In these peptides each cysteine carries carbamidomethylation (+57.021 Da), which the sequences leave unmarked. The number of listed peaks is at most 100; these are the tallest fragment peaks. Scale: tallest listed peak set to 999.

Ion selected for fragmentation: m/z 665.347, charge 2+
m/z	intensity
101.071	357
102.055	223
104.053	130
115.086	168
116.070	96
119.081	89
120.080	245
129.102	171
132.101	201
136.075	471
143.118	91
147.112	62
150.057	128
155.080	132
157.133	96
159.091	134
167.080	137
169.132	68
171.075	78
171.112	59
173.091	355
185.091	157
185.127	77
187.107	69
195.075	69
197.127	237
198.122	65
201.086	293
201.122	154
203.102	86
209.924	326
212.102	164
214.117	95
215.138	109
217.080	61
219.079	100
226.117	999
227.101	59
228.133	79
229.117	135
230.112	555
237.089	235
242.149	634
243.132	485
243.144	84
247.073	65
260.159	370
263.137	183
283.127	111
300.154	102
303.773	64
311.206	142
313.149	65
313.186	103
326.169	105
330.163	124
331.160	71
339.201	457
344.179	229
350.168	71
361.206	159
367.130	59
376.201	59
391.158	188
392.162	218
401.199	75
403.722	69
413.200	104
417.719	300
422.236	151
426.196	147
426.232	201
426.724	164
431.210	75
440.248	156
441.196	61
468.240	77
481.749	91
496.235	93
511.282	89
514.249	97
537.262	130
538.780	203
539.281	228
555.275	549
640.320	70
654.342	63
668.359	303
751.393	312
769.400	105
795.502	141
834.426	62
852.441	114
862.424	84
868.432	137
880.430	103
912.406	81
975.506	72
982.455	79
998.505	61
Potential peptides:
* AEPQITDLTTQL [confident]
Formula: C57H96N14O22
Intensity explained: 24%
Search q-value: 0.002
From protein: Major antigen-like (LOC116302485, A0A6P8ILG1)
Position in protein: 2342-2353
Termini: one end was not made by the enzyme
Order not fixed by the main ion series: A1-E2, P3-Q4, D7-L8
Fragment matches: 242.149 is y2-H2O; 243.132 is y2-NH3; 260.159 is y2; 101.071 is immonium Q; 173.091 is a2; 201.086 is b2; 344.179 is y3-NH3; 539.281 is b5; 102.055 is immonium E; 132.101 is y1; 361.206 is y3; 426.196 is b4; 868.432 is b8; 511.282 is a5; 640.320 is b6

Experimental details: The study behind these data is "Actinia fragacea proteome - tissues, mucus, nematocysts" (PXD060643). Sample source (organism): Actinia fragacea. The sample: extract: SDT buffer protein extract, trypsin digest. The sample was digested using trypsin. Which instrument and fragmentation? Q Exactive HF and HCD.